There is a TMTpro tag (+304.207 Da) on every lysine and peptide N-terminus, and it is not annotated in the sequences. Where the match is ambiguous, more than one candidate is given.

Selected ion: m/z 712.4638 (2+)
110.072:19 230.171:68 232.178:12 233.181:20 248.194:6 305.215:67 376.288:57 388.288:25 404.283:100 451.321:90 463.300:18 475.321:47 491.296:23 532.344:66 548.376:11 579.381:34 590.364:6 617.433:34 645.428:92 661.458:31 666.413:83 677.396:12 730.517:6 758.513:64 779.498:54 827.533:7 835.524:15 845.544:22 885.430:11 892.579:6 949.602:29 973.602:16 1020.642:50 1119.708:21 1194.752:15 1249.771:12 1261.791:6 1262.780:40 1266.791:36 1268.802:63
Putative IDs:
  VAGLLSQK - 99%
Molecular formula: C52[13C]14H116N12[15N]4O17
Calculated monoisotopic mass: 1422.9055 Da
Bonds covered: 7 of 7
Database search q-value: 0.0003
Source protein: Cation-independent mannose-6-phosphate receptor (Igf2r, Q07113)
Location: 1287-1294
Protein's organism: Mus musculus
Measured neutral mass: 1422.913 Da
Residues whose order the peaks leave open: none
Peaks accounted for:
110.072 19 ?
230.171 68 ?
232.178 12 ?
233.181 20 ?
248.194 6 ?
305.215 67 whole tag
376.288 57 a_1
388.288 25 ?
404.283 100 b_1
451.321 90 y_1
463.300 18 ?
475.321 47 b_2
491.296 23 ?
532.344 66 b_3
548.376 11 ?
579.381 34 y_2
590.364 6 ?
617.433 34 a_4
645.428 92 b_4
661.458 31 ?
666.413 83 y_3
677.396 12 ?
730.517 6 a_5
758.513 64 b_5
779.498 54 y_4
827.533 7 b_6-H2O
835.524 15 ?
845.544 22 b_6
885.430 11 ?
892.579 6 y_5
949.602 29 y_6
973.602 16 b_7
1020.642 50 y_7
1119.708 21 ?
1194.752 15 ?
1249.771 12 ?
1261.791 6 ?
1262.780 40 ?
1266.791 36 ?
1268.802 63 ?

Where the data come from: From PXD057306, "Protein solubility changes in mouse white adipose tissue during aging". The specimen is from Mus musculus. Tissue fractions run on short SDS gels, in-gel trypsin digestion, 18-plex TMT labeling, pooling, basic pH reverse phase fractionation; nano C18 90 min gradient, Q Exactive HF data-dependent HCD MS/MS. Sample conditions: run type: fraction series; material: white adipose tissue; fraction: basic pH reverse phase fraction 40. Digestion: trypsin. For these measurements the instrument was Q Exactive HF and fragmentation was done by HCD.